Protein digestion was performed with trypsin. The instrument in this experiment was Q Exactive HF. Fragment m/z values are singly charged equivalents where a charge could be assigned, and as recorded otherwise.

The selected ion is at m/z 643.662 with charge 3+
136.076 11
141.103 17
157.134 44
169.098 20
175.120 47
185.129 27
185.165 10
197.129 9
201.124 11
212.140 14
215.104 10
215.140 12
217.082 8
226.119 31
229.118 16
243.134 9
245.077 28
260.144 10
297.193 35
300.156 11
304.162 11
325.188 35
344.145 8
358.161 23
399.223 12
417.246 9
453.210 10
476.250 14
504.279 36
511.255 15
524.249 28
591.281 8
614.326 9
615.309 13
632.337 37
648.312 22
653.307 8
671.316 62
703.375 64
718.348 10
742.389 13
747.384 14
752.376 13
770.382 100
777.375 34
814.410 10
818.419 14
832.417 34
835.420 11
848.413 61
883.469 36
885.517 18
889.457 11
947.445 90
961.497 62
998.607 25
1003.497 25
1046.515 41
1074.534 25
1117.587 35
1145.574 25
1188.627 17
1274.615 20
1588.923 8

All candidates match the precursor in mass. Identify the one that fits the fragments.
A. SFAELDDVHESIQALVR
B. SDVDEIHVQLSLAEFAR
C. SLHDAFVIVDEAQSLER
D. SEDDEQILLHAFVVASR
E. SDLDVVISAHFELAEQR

Final answer: C, SLHDAFVIVDEAQSLER. How many b and y ions does each candidate match? 1 for A, 2 for B, 15 for C, 2 for D and 2 for E.

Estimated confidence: 99%
Annotation:
- 175.120: y1 +R
- 304.162: y2 +E
- 417.246: y3 +L
- 504.279: y4 +S
- 632.337: y5 +Q
- 703.375: y6 +A
- 832.417: y7 +E
- 947.445: y8 +D
- 1046.515: y9 +V
- 201.124: b2 +SL
- 453.210: b4 +HD
- 524.249: b5 +A
- 671.316: b6 +F
- 770.382: b7 +V
- 883.469: b8 +I
- 614.326: y5-18
- 615.309: y5-17
- 814.410: y7-18
- 653.307: b6-18
- 752.376: b7-18
- 742.389: a7
- 215.104: internal VD
- 215.140: internal LE-28
- 217.082: internal DE-28
- 243.134: internal LE
- 245.077: internal DE
- 344.145: internal VDE